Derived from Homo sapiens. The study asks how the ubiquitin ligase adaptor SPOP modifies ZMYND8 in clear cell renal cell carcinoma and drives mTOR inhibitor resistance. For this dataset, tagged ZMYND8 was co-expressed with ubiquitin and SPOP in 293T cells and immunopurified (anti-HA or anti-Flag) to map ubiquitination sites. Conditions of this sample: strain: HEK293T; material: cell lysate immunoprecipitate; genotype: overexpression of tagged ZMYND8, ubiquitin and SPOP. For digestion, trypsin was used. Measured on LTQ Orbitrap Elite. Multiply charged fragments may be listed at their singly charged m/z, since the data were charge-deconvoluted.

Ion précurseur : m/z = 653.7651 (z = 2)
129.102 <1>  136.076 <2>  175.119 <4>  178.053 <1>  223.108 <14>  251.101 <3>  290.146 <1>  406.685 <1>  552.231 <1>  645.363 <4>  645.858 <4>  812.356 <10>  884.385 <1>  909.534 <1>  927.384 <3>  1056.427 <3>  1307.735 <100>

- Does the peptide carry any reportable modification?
  No, none.

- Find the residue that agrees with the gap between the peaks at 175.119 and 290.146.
  The interval measures 115.027 and matches aspartate (D), residue mass 115.027.

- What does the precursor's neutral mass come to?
  1305.516 Da = 2 × (m/z − 1.00728).

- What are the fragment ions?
  m/z 223.108: a_2
m/z 812.356: y_6
m/z 175.119: y_1
m/z 1056.427: y_8
m/z 251.101: b_2
m/z 927.384: y_7
m/z 136.076: Y immonium
m/z 290.146: y_2
m/z 406.685: y_6^2+

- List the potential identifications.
  SYEDPYFDDR
Conf.: 99%

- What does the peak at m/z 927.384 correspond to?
  m/z 927.384 corresponds to y_7, i.e. the last 7 residues (DPYFDDR), charge 1+.